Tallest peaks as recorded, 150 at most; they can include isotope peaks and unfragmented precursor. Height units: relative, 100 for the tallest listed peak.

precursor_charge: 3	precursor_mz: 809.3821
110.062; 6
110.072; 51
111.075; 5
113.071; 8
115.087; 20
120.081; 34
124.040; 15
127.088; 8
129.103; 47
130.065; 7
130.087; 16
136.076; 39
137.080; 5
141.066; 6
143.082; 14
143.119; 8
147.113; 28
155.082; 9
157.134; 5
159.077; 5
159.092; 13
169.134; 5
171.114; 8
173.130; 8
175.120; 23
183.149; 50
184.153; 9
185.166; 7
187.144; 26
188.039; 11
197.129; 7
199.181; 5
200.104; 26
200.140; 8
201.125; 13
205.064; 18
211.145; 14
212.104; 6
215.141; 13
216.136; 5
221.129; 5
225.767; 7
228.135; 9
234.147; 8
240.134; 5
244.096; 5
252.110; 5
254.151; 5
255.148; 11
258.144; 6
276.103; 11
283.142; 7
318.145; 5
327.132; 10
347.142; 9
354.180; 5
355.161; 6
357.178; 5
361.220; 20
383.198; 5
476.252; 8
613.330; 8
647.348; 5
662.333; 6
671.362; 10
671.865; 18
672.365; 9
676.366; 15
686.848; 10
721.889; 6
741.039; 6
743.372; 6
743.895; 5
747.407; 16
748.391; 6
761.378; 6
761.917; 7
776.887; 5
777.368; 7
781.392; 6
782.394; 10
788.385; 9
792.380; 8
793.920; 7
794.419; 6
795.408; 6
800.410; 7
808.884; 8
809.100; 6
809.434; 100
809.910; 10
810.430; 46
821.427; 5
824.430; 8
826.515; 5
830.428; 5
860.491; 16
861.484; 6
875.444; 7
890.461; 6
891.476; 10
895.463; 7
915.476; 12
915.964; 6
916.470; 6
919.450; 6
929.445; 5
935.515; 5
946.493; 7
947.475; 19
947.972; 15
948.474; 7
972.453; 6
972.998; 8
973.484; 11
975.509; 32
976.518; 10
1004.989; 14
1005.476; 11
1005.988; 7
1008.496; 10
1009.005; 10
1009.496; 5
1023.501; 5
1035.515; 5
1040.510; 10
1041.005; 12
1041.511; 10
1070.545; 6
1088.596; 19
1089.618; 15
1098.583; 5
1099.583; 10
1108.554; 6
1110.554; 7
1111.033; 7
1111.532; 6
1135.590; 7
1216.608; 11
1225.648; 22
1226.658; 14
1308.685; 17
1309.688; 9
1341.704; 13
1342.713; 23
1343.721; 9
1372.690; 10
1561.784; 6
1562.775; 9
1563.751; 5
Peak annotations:
m/z 110.072: immonium H
m/z 136.076: immonium Y
m/z 975.509: y9
m/z 200.104: b3
m/z 175.120: y1
m/z 1225.648: y11
m/z 361.220: y3
m/z 115.087: a2
m/z 1088.596: y10
m/z 947.475: y17^2
m/z 860.491: y8
m/z 747.407: y7
m/z 947.972: y17^2 isotope
m/z 676.366: y6
m/z 1226.658: y11 isotope
m/z 143.082: b2
m/z 1004.989: y18^2
m/z 915.476: y17-64^2
m/z 1041.005: y19^2 isotope
m/z 276.103: internal-AGM[Oxidation]
m/z 686.848: y12^2
m/z 1040.510: y19^2
m/z 976.518: y9 isotope
m/z 1372.690: y12
m/z 1041.511: y19^2 2nd isotope
m/z 347.142: b4
m/z 476.252: y4
m/z 613.330: y11^2
m/z 948.474: y17^2 2nd isotope
m/z 875.444: y15^2
m/z 793.920: y14^2
m/z 761.917: y14-64^2
m/z 283.142: b4-64
m/z 794.419: y14^2 isotope
m/z 244.096: internal-ADG
m/z 111.075: immonium H isotope
m/z 137.080: immonium Y isotope
m/z 354.180: b5-64
Plausible peptides:
1) AAGM[Oxidation]ADGSYTIM[Oxidation]HLDLASLDSVR (very strong)
Modified residues: oxidation on M4 and oxidation on M12; Elemental formula: C101H164N28O37S2; Calculated mass: 2425.1254 Da; Precursor error: -0.4 ppm; Bonds covered: 17 of 22; Observed mass: 2425.124 Da

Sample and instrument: Biological source: Triticum aestivum. Recorded for this sample: material: protoplasts; genotype: transient expression of TaSGT1-GFP; treatment: bait TaSGT1-GFP; time: 16 h after transfection; extract: immunoprecipitation eluate. Digestion enzyme: trypsin. Which fragmentation method? HCD.